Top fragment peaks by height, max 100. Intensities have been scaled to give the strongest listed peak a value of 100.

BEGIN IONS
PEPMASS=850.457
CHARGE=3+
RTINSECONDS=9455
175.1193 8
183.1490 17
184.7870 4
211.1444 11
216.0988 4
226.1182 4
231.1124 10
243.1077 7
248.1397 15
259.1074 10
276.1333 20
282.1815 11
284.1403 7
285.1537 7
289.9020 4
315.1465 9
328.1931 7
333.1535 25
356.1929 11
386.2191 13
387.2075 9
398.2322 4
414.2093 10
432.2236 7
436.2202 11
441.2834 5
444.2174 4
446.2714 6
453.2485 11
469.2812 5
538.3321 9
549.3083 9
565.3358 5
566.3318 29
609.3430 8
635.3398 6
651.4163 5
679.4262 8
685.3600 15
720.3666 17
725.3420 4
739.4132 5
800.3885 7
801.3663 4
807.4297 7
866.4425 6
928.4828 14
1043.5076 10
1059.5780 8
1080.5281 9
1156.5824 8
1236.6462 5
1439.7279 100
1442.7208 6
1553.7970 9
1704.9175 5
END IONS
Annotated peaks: y1 175.1193; int. PL-28 183.1490; int. PL 211.1444; int. AGN 243.1077; a2 248.1397; b2-17 259.1074; b2 276.1333; int. PLA 282.1815; int. PW 284.1403; int. GNL 285.1537; b3-18 315.1465; b3 333.1535; int. LAGN 356.1929; b4-18 414.2093; b4 432.2236; int. PLAGN 453.2485; int. PLAGNL 566.3318; y7 685.3600; y13^2 720.3666; y8 800.3885; b9-18 866.4425; y9 928.4828; y10 1043.5076; y20^2 1059.5780; y11 1156.5824; y13 1439.7279
Leading candidate: QFGVPLAGNLIPWIDKDLGN[Ammonia-loss]GVSR
Confidence: very low
Observed mass: 2548.349 Da

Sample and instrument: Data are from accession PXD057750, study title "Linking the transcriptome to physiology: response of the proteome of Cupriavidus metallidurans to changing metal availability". Taxonomy: Cupriavidus metallidurans CH34. The digesting enzyme was trypsin. Spectra were recorded on Orbitrap Exploris 480 using HCD fragmentation.